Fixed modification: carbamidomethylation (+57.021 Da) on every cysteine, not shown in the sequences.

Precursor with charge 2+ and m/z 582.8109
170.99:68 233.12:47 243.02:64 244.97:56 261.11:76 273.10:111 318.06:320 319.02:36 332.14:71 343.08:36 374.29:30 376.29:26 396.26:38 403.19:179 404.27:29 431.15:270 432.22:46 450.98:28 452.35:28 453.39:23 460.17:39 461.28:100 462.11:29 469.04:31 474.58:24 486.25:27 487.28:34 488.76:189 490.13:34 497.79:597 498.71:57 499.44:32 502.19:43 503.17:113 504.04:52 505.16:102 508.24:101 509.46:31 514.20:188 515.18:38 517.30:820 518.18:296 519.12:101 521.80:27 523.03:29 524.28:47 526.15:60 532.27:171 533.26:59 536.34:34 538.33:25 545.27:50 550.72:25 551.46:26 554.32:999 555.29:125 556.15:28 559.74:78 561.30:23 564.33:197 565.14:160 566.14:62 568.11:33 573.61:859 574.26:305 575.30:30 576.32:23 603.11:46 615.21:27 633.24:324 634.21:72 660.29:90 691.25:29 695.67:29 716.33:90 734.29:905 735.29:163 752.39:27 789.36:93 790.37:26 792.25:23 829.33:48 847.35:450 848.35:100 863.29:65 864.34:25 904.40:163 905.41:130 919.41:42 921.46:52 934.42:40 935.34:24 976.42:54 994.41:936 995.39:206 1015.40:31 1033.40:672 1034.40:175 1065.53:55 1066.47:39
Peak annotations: 170.99 -> b2+, 243.02 -> y2-H2O+, 261.11 -> y2+, 318.06 -> b3+, 403.19 -> a4+, 431.15 -> b4+, 432.22 -> b4+ isotope, 488.76 -> y8-H2O++, 497.79 -> y8++, 505.16 -> y4+, 514.20 -> b5-H2O+, 515.18 -> b5-H2O+ isotope, 517.30 -> b9++, 532.27 -> b5+, 573.61 -> parent-H2O++, 615.21 -> y5-H2O+, 633.24 -> y5+, 634.21 -> y5+ isotope, 660.29 -> b6+, 716.33 -> y6-H2O+, 734.29 -> y6+, 735.29 -> y6+ isotope, 789.36 -> b7+, 790.37 -> b7+ isotope, 829.33 -> y7-H2O+, 847.35 -> y7+, 848.35 -> y7+ isotope, 904.40 -> b8+, 976.42 -> y8-H2O+, 994.41 -> y8+, 995.39 -> y8+ isotope, 1015.40 -> b9-H2O+, 1033.40 -> b9+, 1034.40 -> b9+ isotope, 1065.53 -> y9+, 1066.47 -> y9+ isotope
Proposed sequence: VAFLTKEDEL, probability 99%
PTMs: none; Error: -0.1 ppm; Bond coverage: 9 of 9; Neutral mass: 1163.607 Da; Termini: one end was not made by the enzyme; Residues the ladder does not order: none

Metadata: Recorded for this sample: run type: standard; material: synthetic tryptic peptide pool. Instrument used: Orbitrap Fusion ETD. Fragmentation used: CID. Fragment masses are of low resolution, good to about 0.5 m/z. Sample: chemically synthesised peptides.